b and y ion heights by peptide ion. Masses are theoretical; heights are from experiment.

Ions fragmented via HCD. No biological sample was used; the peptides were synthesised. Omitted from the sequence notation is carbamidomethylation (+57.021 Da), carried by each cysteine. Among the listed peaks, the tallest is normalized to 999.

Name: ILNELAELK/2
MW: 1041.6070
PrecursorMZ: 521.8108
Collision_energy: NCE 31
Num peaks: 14
147.11 341 y1
227.18 371 b2
260.20 177 y2
341.22 58 b3
351.71 4 y6 2+
389.24 105 y3
460.28 154 y4
470.26 101 b4
573.36 192 y5
583.34 11 b5
654.38 25 b6
702.40 185 y6
816.45 999 y7
929.53 323 y8

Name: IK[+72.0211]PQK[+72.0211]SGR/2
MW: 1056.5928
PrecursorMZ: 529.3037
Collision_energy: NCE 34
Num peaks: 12
175.12 12 y1
232.14 6 y2
314.21 99 b2
319.17 20 y3
324.18 4 y5 2+
372.70 209 y6 2+
472.76 49 y7 2+
519.29 39 y4
647.35 40 y5
739.43 2 b5
744.40 999 y6
944.52 17 y7

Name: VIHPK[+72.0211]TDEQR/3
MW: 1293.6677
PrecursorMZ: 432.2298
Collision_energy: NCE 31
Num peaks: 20
175.12 107 y1
213.16 12 b2
303.18 120 y2
324.20 10 b5 2+
324.65 6 y5 2+
350.22 147 b3
374.72 9 b6 2+
432.22 999 y3
447.27 5 b4
473.24 220 y7 2+
541.76 153 y8 2+
547.25 104 y4
598.31 54 y9 2+
647.39 27 b5
648.29 86 y5
748.44 1 b6
848.41 39 y6
863.46 1 b7
945.46 188 y7
1120.56 1 b9

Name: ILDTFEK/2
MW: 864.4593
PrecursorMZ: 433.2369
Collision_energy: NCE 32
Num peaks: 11
147.11 145 y1
227.18 182 b2
276.16 192 y2
342.20 22 b3
376.69 19 y6 2+
423.22 161 y3
443.25 3 b4
524.27 253 y4
590.32 7 b5
639.30 999 y5
752.38 774 y6

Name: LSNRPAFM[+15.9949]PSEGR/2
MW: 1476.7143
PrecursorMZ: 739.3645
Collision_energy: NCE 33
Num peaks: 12
175.12 299 y1
201.12 57 b2
232.14 999 y2
361.18 62 y3
471.27 725 b4
504.23 85 y9 2+
545.27 337 y5
639.36 53 b6
786.43 225 b7
933.46 228 b8
1007.46 449 y9
1246.59 242 b11

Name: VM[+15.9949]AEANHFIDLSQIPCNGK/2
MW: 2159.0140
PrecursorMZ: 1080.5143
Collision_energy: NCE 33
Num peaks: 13
147.11 301 y1
204.13 254 y2
318.15 211 b3
318.18 999 y3
572.76 260 b10 2+
769.33 328 b7
916.40 363 b8
1029.48 273 b9
1144.51 322 b10
1257.59 301 b11
1472.68 308 b13
1585.77 451 b14
1642.80 451 y14

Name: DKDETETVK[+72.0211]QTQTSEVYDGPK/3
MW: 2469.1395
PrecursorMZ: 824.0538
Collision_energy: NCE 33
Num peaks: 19
147.11 230 y1
244.13 107 b2
244.17 441 y2
301.19 940 y3
416.21 169 y4
579.28 616 y5
589.25 140 b5
678.35 413 y6
718.29 217 b6
738.35 144 b12 2+
807.39 428 y7
819.34 172 b7
894.42 640 y8
918.41 385 b8
995.47 999 y9
1118.52 300 b9
1123.53 339 y10
1224.57 540 y11
1352.63 194 y12

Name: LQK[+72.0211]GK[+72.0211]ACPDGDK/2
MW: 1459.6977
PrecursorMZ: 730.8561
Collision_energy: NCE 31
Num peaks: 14
147.11 289 y1
242.15 910 b2
262.14 150 y2
319.16 307 y3
381.66 6 y7 2+
434.19 47 y4
442.27 456 b3
465.74 52 b7 2+
499.29 55 b4
531.24 999 y5
571.78 29 b9 2+
699.40 40 b5
770.44 59 b6
1019.45 245 y9

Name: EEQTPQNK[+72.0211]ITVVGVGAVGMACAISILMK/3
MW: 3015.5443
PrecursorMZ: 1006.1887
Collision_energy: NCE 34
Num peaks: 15
147.11 816 y1
259.09 500 b2
278.15 484 y2
387.15 312 b3
391.24 860 y3
488.20 999 b4
504.32 344 y4
591.35 854 y5
704.44 377 y6
1027.47 423 b8
1140.55 570 b9
1194.60 576 y11
1340.67 451 b11
1364.71 290 y13
1421.73 264 y14

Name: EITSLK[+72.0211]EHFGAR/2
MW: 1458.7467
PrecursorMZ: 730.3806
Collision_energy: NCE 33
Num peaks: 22
175.12 445 y1
243.13 352 b2
246.16 114 y2
303.18 395 y3
344.18 90 b3
431.21 92 b4
450.25 391 y4
458.74 195 y7 2+
515.28 161 y8 2+
544.30 33 b5
558.79 232 y9 2+
587.30 646 y5
609.32 448 y10 2+
665.86 34 y11 2+
716.35 785 y6
744.41 34 b6
916.46 999 y7
1010.52 32 b8
1029.55 419 y8
1116.58 701 y9
1157.58 36 b9
1217.63 818 y10

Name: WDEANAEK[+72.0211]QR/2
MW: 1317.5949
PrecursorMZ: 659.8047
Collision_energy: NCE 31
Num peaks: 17
175.12 999 y1
302.11 457 b2
303.18 260 y2
409.21 30 y6 2+
431.16 248 b3
502.19 25 b4
503.29 375 y3
509.25 33 y8 2+
632.34 421 y4
687.27 17 b6
703.37 511 y5
816.32 9 b7
817.42 641 y6
888.45 408 y7
1016.43 2 b8
1017.50 519 y8
1132.52 265 y9

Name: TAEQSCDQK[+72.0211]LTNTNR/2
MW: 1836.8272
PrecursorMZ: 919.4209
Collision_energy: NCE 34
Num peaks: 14
173.09 561 b2
175.12 538 y1
289.16 181 y2
302.13 237 b3
390.21 266 y3
430.19 83 b4
504.25 469 y4
517.23 65 b5
605.30 999 y5
718.38 798 y6
918.50 456 y7
1046.56 457 y8
1161.59 394 y9
1448.63 102 b12

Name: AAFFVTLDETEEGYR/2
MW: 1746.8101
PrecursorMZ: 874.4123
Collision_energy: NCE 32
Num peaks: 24
143.08 130 b2
175.12 243 y1
290.15 795 b3
338.18 51 y2
395.20 224 y3
437.22 293 b4
524.25 76 y4
536.29 144 b5
606.77 34 y10 2+
637.33 25 b6
653.29 132 y5
750.42 13 b7
754.34 102 y6
803.38 18 y13 2+
865.45 68 b8
883.38 276 y7
998.41 455 y8
1111.49 455 y9
1212.54 999 y10
1224.58 23 b11
1311.61 354 y11
1353.62 7 b12
1458.67 181 y12
1676.78 5 y14

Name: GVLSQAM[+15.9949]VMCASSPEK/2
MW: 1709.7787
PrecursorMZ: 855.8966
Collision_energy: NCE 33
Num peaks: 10
147.11 198 y1
157.10 482 b2
270.18 402 b3
357.21 194 b4
373.21 999 y3
460.24 387 y4
547.27 369 y5
618.31 341 y6
721.31 87 y13 2+
1435.64 243 b14